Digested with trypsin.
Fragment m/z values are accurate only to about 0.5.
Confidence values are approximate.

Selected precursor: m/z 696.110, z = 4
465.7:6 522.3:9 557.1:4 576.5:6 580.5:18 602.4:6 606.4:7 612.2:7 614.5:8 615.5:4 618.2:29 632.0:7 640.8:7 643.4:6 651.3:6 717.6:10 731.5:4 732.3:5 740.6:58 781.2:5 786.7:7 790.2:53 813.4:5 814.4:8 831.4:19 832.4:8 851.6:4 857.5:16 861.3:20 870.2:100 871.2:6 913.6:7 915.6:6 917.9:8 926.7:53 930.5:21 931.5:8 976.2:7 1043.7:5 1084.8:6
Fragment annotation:
786.7,y7
915.6,y8
576.5,y10++
740.6,y13++
790.2,y14++
870.2,y15++
580.5,y15+++
926.7,y16++
618.2,y16+++
976.2,y17++
857.5,y23+++
643.4,b6
831.4,b8
930.5,b9
1043.7,b10
522.3,b10++
861.3,y15-H2O++
814.4,b8-NH3
832.4,b8 13C
931.5,b9 13C
Interpretation: VLNC[+57.0215]GVGMVIC[+57.0215]VAQEHVEVALNTLR
Est. probability: 0.90
Lower-ranked matches: none found
Residues whose order the peaks leave open: V1-L2, N3-V6, G7-M8, A13-E15, H16-V17, V19-R25